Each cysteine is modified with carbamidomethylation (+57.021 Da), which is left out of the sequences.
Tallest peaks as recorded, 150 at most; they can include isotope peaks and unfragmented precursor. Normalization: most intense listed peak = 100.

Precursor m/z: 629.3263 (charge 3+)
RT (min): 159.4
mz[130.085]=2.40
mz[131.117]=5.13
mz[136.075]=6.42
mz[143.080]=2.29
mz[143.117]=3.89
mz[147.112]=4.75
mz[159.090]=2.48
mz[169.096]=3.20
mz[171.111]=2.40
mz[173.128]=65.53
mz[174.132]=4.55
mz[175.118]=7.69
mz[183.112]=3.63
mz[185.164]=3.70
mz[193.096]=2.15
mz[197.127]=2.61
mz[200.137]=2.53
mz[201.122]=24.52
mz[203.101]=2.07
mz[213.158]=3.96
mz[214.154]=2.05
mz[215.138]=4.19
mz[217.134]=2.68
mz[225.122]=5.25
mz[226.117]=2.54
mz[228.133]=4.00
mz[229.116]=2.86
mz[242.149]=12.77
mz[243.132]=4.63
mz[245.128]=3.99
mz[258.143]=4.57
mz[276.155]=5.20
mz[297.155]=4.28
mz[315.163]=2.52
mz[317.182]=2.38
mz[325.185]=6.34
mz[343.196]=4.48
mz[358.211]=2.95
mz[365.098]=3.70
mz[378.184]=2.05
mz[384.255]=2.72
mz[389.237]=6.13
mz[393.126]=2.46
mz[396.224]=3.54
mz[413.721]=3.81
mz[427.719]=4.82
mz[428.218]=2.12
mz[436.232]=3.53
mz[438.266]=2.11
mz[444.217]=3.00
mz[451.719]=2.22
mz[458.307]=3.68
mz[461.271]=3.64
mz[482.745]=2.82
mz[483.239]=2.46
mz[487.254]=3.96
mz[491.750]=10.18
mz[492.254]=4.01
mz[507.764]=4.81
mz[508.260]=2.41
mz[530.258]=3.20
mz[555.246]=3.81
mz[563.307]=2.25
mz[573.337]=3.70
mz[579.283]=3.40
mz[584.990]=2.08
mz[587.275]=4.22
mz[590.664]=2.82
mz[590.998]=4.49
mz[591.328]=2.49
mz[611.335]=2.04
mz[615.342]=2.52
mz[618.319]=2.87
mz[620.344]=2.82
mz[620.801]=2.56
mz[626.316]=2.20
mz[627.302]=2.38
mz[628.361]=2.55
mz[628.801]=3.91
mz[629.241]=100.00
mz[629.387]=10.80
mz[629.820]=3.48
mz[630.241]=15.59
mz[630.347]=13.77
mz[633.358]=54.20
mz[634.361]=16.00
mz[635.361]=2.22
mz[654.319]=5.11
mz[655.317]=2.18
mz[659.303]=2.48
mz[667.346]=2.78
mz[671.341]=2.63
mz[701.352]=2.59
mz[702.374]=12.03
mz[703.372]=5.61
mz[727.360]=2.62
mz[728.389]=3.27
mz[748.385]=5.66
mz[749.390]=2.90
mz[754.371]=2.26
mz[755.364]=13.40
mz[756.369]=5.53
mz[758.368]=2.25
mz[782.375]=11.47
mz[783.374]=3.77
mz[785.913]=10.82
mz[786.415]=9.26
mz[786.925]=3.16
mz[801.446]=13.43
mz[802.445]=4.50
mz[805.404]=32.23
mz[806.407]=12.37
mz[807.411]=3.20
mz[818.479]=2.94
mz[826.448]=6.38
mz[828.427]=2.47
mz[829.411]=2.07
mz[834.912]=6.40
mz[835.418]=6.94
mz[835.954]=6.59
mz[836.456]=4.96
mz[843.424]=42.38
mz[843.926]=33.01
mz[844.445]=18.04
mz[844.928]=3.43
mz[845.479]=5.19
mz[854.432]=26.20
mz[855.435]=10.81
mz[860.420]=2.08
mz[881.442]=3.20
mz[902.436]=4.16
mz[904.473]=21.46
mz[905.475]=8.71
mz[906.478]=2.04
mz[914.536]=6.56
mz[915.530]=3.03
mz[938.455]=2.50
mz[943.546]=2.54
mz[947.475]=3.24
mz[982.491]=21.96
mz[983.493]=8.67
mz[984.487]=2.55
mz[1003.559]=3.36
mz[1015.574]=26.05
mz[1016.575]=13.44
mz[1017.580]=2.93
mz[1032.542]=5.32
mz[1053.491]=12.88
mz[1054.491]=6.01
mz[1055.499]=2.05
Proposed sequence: SLDDRPAVQVGDPFLEK
Posterior probability: 0.90
Lower-ranked matches: SIDDRPAVQVGDPFLEK (0.05)
Monoisotopic mass: 1884.9581 Da | Bonds covered: 12 of 16 | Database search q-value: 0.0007 | Observed mass: 1884.957 Da | Specificity: one end was not made by the enzyme
Peak labels for the first candidate:
y1 +K 147.11
y2 +E 276.16
y3 +L 389.24
y5 +PF 633.36
y5++ 317.18
y6 +D 748.39
y7 +G 805.40
y8 +V 904.47
y14++ 785.91
y15++ +D 843.42
b2 +SL 201.12
b5 +DDR 587.28
b7 +PA 755.36
b7++ 378.18
b8 +V 854.43
b8++ 427.72
b9 +Q 982.49
b9++ 491.75
b12++ +VGD 627.30
y1-NH3 130.09
y2-H2O 258.14
y5-H2O 615.34
y9-H2O++ 507.76
y15-NH3++ 834.91
b2-H2O 183.11
b9-H2O++ 482.75
b9-NH3++ 483.24
a2 173.13
internal-AV-CO 143.12
internal-PA 169.10
internal-AV 171.11
internal-VQ-CO 200.14
internal-LE-CO 215.14
internal-PF-CO 217.13
internal-LE-H2O 225.12
internal-VQ 228.13
internal-LD 229.12
internal-LE 243.13
internal-PF 245.13
internal-PFL 358.21
internal-PAVQ 396.22
internal-PFLE 487.25
a2 isotope 174.13
b8++ isotope 428.22
b9++ isotope 492.25
y5 isotope 634.36
y5 2nd isotope 635.36
y6 isotope 749.39
b7 isotope 756.37
y14++ isotope 786.42
y7 isotope 806.41
y7 2nd isotope 807.41
y15-NH3++ isotope 835.42
y15++ isotope 843.93
b8 isotope 855.44
y8 isotope 905.48
y8 2nd isotope 906.48
b9 isotope 983.49

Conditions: Recorded for this sample: organism: Synechococcus; treatment: cyanophage infection. The proteins had been digested by trypsin. Data were collected with HCD fragmentation on Q Exactive.